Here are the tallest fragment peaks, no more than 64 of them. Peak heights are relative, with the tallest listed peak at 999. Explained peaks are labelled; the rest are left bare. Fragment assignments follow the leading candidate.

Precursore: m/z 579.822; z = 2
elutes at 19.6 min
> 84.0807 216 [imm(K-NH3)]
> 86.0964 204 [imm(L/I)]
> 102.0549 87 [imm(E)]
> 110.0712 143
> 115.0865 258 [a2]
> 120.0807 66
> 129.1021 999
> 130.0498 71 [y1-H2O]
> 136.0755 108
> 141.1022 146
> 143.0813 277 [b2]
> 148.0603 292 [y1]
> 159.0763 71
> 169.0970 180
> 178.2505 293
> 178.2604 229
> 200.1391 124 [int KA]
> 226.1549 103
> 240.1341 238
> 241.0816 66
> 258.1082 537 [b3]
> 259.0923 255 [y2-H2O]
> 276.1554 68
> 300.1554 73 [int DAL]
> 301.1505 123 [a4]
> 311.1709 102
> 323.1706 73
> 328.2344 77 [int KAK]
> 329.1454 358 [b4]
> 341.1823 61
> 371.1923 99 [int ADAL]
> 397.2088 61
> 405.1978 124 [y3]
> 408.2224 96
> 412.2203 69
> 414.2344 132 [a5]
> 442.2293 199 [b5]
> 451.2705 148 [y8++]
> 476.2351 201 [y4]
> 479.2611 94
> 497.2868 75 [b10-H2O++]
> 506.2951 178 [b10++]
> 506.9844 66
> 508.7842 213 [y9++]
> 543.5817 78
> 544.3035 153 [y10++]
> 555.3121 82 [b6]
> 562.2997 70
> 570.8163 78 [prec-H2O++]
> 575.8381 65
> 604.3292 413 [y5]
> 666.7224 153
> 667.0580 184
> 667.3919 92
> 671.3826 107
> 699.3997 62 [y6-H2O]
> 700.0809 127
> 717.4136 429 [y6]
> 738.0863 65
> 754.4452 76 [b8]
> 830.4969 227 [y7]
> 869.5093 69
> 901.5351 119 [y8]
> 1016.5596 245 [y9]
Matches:
#1 AADALLKAKEE (very high)
Mods: none | Chemical formula: C50H87N13O18 | Matched intensity: 59% | Cleavages seen: 9 of 10 | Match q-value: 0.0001 | Protein match: MICOS complex subunit MIC60 (IMMT, Q16891) | Protein's organism: Homo sapiens | Observed mass: 1157.629 Da | Residues the ladder does not order: K9-E10

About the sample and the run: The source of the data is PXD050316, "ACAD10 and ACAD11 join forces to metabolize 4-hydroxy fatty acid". The sample under study is from Homo sapiens. Sample conditions: material: cell lysate affinity pull-down; extract: anti-HA pull-down. The peptides come from proteins digested with Glu-C. Instrument = Orbitrap Fusion Lumos; fragmentation = HCD.